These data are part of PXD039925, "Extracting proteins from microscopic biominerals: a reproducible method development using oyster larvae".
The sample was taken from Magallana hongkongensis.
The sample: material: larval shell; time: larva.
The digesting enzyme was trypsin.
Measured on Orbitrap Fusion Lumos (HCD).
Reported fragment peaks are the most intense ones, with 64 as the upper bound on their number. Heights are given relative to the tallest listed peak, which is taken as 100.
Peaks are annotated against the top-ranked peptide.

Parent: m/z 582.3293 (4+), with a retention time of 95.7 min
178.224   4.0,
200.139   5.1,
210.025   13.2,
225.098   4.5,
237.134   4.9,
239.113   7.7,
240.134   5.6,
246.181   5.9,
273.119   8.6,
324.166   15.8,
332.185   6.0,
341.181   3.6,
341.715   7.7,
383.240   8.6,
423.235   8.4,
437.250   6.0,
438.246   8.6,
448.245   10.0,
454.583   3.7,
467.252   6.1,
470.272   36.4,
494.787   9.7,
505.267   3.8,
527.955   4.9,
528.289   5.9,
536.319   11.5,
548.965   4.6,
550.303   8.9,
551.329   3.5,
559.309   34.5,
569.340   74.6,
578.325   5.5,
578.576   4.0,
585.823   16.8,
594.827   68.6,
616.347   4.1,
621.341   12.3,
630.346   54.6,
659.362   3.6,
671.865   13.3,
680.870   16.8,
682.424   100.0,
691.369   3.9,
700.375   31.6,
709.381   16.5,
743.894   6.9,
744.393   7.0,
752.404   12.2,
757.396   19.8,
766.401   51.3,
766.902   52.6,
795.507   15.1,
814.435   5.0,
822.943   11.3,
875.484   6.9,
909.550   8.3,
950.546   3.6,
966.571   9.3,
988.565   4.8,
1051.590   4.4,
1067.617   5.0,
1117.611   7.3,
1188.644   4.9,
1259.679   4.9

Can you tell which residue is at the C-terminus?
Lysine (K)

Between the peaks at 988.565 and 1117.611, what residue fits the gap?
For a gap of 129.046, the match is glutamate (E), with residue mass 129.043.

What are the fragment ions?
y2 246.181; y3 383.240; y4 470.272; y5 569.340; y6 682.424; y6^2 341.715; y7 795.507; y8 909.550; y9 966.571; y10 1067.617; b2 239.113; b8 875.484; b8^2 438.246; b9 988.565; b9^2 494.787; b10 1117.611; b10^2 559.309; b11 1188.644; b11^2 594.827; b12 1259.679; b12^2 630.346; b13^2 680.870; b14^2 709.381; b15^2 766.401; b16^2 822.943; b16^3 548.965; y5-H2O 551.329; y18-NH3^2 950.546; b10-H2O^2 550.303; b11-H2O^2 585.823; b12-H2O^2 621.341; b13-H2O^2 671.865; b14-H2O^2 700.375; b15-H2O^2 757.396; b16-NH3^2 814.435; int. SH 225.098; int. HV 237.134; int. TGN 273.119; int. VSH 324.166; int. VSHV 423.235; int. LVSH 437.250; b15^2 iso1 766.902

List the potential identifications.
HTGNRPIVIEAATGNILVSHVK
Match confidence: 0.99
Other candidates: -

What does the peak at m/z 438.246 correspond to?
The signal at m/z 438.246 is annotated b8^2: the first 8 residues (HTGNRPIV), charge 2+.

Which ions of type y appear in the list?
y2, y3, y4, y5, y6, y7, y8, y9 and y10.

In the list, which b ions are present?
b2, b8, b9, b10, b11, b12, b13, b14, b15 and b16.